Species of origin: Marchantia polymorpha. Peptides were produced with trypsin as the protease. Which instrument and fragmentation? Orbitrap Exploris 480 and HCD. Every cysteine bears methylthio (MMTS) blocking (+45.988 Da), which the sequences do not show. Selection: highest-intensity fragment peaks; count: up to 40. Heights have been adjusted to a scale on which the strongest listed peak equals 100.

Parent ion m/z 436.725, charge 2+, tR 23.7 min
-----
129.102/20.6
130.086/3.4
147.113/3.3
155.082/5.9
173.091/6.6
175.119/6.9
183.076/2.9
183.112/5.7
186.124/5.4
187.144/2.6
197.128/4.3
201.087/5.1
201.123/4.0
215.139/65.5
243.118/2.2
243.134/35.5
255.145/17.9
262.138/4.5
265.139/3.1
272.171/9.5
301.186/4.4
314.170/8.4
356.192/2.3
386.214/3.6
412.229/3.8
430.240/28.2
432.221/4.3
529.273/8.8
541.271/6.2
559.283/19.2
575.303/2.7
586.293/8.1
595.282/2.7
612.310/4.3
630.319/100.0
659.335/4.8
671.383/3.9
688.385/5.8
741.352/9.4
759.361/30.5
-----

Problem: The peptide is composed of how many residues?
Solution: 8 residues long.

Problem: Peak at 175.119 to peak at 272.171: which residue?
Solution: A residue mass of 97.053, that of proline (P), matches the observed gap of 97.052.

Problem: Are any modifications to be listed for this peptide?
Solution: No reportable modification.

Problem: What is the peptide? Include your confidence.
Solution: LEAEGTPR (confident)

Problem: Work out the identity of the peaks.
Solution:
mz,ion
175.119,y1
272.171,y2
430.240,y4
559.283,y5
630.319,y6
759.361,y7
243.134,b2
314.170,b3
255.145,y2-NH3
356.192,y3-NH3
412.229,y4-H2O
541.271,y5-H2O
612.310,y6-H2O
741.352,y7-H2O
215.139,a2
173.091,int. EA-CO
183.076,int. EA-H2O
201.087,int. EA

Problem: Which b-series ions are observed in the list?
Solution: b2 and b3.

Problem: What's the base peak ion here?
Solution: m/z 630.319 is due to y6, that is, the last 6 residues (AEGTPR), charge 1+.

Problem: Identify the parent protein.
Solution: RING-type E3 ubiquitin transferase (AXG93_773s1470, A0A176W9Z3), residues 674 to 681; the same sequence is also encoded elsewhere (other genes: 1).